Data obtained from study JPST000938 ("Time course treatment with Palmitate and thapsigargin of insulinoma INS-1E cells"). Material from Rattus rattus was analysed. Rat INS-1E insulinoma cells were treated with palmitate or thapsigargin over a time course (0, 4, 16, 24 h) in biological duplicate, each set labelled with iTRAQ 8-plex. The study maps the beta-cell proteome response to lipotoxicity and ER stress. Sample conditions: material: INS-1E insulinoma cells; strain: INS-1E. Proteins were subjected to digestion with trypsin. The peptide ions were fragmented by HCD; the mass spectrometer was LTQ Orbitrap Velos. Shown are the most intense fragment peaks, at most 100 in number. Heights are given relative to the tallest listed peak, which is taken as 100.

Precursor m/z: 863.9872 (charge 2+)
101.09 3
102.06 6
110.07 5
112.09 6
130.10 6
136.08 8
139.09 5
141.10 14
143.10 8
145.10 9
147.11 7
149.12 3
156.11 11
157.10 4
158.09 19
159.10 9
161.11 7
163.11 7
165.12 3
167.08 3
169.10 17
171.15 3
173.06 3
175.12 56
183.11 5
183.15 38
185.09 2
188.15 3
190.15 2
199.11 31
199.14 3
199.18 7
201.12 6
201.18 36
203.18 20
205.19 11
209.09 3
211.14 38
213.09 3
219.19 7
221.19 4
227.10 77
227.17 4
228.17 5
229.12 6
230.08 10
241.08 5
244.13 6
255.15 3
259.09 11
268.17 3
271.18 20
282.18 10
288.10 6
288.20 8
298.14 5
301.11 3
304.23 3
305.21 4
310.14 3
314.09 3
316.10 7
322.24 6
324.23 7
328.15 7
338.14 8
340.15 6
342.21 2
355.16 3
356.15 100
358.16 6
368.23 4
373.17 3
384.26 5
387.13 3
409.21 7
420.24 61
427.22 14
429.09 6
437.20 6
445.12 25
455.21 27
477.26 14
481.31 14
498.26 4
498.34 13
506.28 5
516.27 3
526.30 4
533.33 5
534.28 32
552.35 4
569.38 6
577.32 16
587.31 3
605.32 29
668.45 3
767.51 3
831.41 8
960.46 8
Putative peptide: (+304.21)-DGGAPEEVVAPLLR (prob. 99%)
Explained intensity: 46%
Cleavages seen: 11 of 13
Source protein: Tubulin polyglutamylase complex subunit 1 (Tpgs1, D4A463)
Residues: 165-178
Order not fixed by the main ion series: P5-E6, P11-L12
Interpreted peaks:
102.06 → immonium E
112.09 → immonium R-NH3
158.09 → y1-NH3
175.12 → y1
268.17 → internal VAP
271.18 → y2-NH3
282.18 → internal APL
288.20 → y2
298.14 → internal APE
305.21 → cleaved tag
324.23 → internal PLL
338.14 → internal PEE-H2O
340.15 → internal EEV-H2O
355.16 → internal GAPE
356.15 → internal PEE
358.16 → internal EEV
384.26 → y7 2+
420.24 → b1
455.21 → internal PEEV
477.26 → b2
481.31 → y4-NH3
498.34 → y4
506.28 → a3
516.27 → b3-H2O
534.28 → b3
552.35 → y5-NH3
569.38 → y5
577.32 → a4
587.31 → b4-H2O
605.32 → b4
668.45 → y6
767.51 → y7
831.41 → b6
960.46 → b7